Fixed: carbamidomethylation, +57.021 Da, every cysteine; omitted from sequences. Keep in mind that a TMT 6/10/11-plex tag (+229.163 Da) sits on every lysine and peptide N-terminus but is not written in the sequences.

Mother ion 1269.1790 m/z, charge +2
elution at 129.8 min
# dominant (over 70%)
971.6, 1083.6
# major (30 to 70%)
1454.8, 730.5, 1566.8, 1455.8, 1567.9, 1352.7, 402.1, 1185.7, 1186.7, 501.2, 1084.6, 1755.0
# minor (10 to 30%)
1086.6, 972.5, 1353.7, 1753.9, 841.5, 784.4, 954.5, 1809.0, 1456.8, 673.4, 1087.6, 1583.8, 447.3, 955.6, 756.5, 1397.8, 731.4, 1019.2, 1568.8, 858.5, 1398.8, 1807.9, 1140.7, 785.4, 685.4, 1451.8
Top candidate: GDVPSVGLEGPDVDLQGPEAK (99%)
Chemical formula: C105[13C]8H183N25[15N]2O38
Theoretical neutral mass: 2536.3426 Da
Precursor error: +0.3 ppm
Share of listed intensity explained: 96%
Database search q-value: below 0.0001
Protein: Neuroblast differentiation-associated protein AHNAK (AHNAK, Q09666)
Position in protein: 5210-5230
Taxon: Homo sapiens
Residues whose order the peaks leave open: G1-D2, P4-S5, P11-D12, P18-E19, A20-K21
Ion assignments: 447.3 is y2+ | 673.4 is y4+ | 730.5 is y5+ | 858.5 is y6+ | 971.6 is y7+ | 1086.6 is y8+ | 1185.7 is y9+ | 1397.8 is y11+ | 1454.8 is y12+ | 1583.8 is y13+ | 1753.9 is y15+ | 1019.2 is y18++ | 402.1 is b2+ | 501.2 is b3+ | 685.4 is b5+ | 784.4 is b6+ | 841.5 is b7+ | 954.5 is b8+ | 1083.6 is b9+ | 1140.7 is b10+ | 1352.7 is b12+ | 1451.8 is b13+ | 1566.8 is b14+ | 1807.9 is b16+ | 756.5 is a6+ | 731.4 is y5+ iso1 | 785.4 is b6+ iso1 | 955.6 is b8+ iso1 | 972.5 is y7+ iso1 | 1084.6 is b9+ iso1 | 1087.6 is y8+ iso1 | 1186.7 is y9+ iso1 | 1353.7 is b12+ iso1 | 1398.8 is y11+ iso1 | 1455.8 is y12+ iso1 | 1567.9 is b14+ iso1 | 1755.0 is y15+ iso1

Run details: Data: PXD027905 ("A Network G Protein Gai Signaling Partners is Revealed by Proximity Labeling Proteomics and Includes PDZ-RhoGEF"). Species: Homo sapiens. Protease: trypsin. Instrument: Orbitrap Fusion (fragmentation by CID). MS2 resolution: low (0.5 m/z tolerance).